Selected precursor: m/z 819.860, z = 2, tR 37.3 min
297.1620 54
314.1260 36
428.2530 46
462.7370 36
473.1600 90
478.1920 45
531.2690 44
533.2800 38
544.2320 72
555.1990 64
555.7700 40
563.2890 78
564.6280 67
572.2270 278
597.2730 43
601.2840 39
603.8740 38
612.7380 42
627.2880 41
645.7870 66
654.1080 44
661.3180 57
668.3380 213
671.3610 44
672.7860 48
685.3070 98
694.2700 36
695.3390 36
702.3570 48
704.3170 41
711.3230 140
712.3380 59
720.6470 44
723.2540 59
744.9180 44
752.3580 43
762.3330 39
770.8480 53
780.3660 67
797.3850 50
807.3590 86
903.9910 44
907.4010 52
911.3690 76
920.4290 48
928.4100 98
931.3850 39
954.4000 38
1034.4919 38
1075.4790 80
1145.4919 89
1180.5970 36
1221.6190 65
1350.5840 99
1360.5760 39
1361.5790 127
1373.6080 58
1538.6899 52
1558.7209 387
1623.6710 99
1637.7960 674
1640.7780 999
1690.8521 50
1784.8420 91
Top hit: DNENVINEFSSELE
Match probability: 80%
Neutral mass: 1637.705 Da
What each peak is: y6 711.3230 | y8 954.4000 | b4 473.1600 | b5 572.2270 | b6 685.3070 | b8 928.4100 | b9 1075.4790 | b5-NH3 555.1990 | b8-NH3 911.3690 | b10-NH3 1145.4919 | b12-H2O 1360.5760 | a5 544.2320

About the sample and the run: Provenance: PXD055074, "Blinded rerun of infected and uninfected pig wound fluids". The origin of the sample is Sus scrofa domesticus. Recorded for this sample: material: wound fluid from dressing; time: 24 hours post infection (day 1); extract: endogenous peptides (30 kDa filtrate). Proteolysis: trypsin. The experiment used timsTOF HT as its mass spectrometer.